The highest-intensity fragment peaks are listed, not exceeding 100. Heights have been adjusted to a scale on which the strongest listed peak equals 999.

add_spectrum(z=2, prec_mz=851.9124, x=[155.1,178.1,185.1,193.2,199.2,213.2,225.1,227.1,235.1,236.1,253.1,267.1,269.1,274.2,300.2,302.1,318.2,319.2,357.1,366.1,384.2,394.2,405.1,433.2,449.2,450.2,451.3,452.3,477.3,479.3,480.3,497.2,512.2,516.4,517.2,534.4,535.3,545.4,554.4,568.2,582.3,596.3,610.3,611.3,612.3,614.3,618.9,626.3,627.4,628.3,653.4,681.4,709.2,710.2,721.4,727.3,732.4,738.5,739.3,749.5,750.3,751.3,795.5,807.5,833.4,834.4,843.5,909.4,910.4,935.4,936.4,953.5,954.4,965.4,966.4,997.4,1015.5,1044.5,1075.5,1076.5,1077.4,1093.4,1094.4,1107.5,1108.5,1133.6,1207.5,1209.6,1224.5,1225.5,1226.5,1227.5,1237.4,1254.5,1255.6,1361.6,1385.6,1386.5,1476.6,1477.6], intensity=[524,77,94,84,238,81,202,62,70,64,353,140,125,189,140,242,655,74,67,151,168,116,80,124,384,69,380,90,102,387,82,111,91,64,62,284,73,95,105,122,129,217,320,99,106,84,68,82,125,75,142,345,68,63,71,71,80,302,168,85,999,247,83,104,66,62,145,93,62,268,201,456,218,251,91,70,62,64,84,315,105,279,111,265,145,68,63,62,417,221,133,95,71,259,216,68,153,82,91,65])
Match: LLDHMQNTPGFMYK(+8)
Conf.: near certain
Next best: none
Chemical formula: C70[13C]6H115N17[15N]2O21S2
Theoretical neutral mass: 1701.8098 Da
Precursor mass error: +0.2 ppm
Matched intensity: 62%
Cleavages seen: 12 of 13
From protein: ATP-dependent RNA helicase DDX18 (DDX18, Q9NVP1)
Location: 312-325
Order taken from the database: N7-T8
Explained peaks: 155.1 y(1); 199.2 a(2); 227.1 b(2); 300.2 y(2)-H2O; 318.2 y(2); 449.2 y(3); 450.2 y(3) isotope; 451.3 a(4); 479.3 b(4); 480.3 b(4) isotope; 554.4 b(10)(2+); 582.3 a(5); 596.3 y(4); 610.3 b(5); 611.3 b(5) isotope; 653.4 y(5); 681.4 y(11)(2+); 721.4 b(6)-NH3; 732.4 y(6)-H2O; 750.3 y(6); 751.3 y(6) isotope; 795.5 y(13)(2+); 833.4 y(7)-H2O; 935.4 b(8)-H2O; 953.5 b(8); 954.4 b(8) isotope; 965.4 y(8); 966.4 y(8) isotope; 1075.5 y(9)-H2O; 1076.5 y(9)-NH3; 1077.4 y(9)-NH3 isotope; 1093.4 y(9); 1094.4 y(9) isotope; 1107.5 b(10); 1108.5 b(10) isotope; 1207.5 y(10)-NH3; 1224.5 y(10); 1225.5 y(10) isotope; 1237.4 b(11)-NH3; 1254.5 b(11); 1255.6 b(11) isotope; 1361.6 y(11); 1385.6 b(12); 1386.5 b(12) isotope; 1476.6 y(12); 1477.6 y(12) isotope

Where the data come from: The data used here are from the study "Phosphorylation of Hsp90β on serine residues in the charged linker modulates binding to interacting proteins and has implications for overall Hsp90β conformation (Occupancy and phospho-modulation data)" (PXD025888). Organism: Homo sapiens. Run on Orbitrap Fusion. Expect fragment mass errors of up to 0.5 m/z.